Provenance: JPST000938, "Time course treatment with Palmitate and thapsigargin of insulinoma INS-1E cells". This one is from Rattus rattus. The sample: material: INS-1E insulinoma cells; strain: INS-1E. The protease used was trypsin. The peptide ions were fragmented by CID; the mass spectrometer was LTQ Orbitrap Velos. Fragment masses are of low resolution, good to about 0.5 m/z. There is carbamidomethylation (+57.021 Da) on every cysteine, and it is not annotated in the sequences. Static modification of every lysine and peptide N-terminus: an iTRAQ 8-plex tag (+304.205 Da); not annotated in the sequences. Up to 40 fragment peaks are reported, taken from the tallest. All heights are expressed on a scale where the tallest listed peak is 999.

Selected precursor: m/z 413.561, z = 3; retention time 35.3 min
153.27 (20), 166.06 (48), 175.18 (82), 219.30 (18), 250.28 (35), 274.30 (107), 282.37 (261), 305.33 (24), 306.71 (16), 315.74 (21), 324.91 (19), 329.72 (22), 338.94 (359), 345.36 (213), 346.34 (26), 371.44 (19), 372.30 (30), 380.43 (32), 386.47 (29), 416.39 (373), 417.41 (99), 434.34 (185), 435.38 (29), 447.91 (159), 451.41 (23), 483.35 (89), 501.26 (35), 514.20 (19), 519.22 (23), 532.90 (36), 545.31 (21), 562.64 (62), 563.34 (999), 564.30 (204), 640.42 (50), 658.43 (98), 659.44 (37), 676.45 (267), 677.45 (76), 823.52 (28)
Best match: EELM[Oxidation]AAVR, 0.99
Elemental formula: C45[13C]7H91N14[15N]O17S
Explained intensity: 79%
Backbone bonds with an ion: 7 of 7
Source protein: 26S proteasome non-ATPase regulatory subunit 6 (Psmd6, Q6PCT9)
Position in protein: 39-46
Observed mass: 1237.661 Da
Stretches of unproven order: none
Assigned peaks:
| m/z | ion |
|---|---|
| 175.18 | y1 |
| 274.30 | y2 |
| 345.36 | y3 |
| 416.39 | y4 |
| 282.37 | y5^2 |
| 338.94 | y6^2 |
| 434.34 | b1 |
| 823.52 | b4 |
| 447.91 | b5^2 |
| 483.35 | b6^2 |
| 532.90 | b7^2 |
| 545.31 | b2-H2O |
| 658.43 | b3-H2O |
| 563.34 | y5 or b2 |
| 676.45 | y6 or b3 |
| 417.41 | y4 isotope |
| 435.38 | b1 isotope |